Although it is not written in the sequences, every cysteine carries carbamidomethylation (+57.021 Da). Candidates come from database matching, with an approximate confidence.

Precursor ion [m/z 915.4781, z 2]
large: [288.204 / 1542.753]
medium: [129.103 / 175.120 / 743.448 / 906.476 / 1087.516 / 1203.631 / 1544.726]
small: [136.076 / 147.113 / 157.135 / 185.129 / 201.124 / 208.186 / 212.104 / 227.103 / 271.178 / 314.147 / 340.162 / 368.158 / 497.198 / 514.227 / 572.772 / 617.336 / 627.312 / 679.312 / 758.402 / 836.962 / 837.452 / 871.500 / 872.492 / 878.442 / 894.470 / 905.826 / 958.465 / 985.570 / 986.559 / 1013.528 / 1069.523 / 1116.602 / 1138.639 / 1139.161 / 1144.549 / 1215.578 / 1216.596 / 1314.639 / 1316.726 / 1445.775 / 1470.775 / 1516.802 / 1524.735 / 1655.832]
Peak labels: [(288.204, "y2"), (1542.753, "b14"), (175.120, "y1"), (906.476, "precursor-H2O++"), (1203.631, "y11"), (1087.516, "b9"), (743.448, "y7"), (368.158, "b3-NH3"), (1316.726, "y12"), (1516.802, "y14"), (514.227, "b4"), (1215.578, "b11"), (271.178, "y2-NH3"), (314.147, "b2"), (497.198, "b4-NH3"), (836.962, "y15++"), (872.492, "y8"), (985.570, "y9"), (572.772, "b10++"), (1116.602, "y10"), (1524.735, "b14-H2O"), (1445.775, "y13"), (1314.639, "b12"), (958.465, "b8"), (1655.832, "b15"), (1144.549, "b10"), (201.124, "int IS"), (627.312, "b5")]
Proposed peptide: (fo)-ERAEISMLEGAVLDIR, more likely than not

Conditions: The sample was obtained from Homo sapiens. The peptides result from digestion with trypsin. The spectra come from Q Exactive, and fragmentation was by HCD.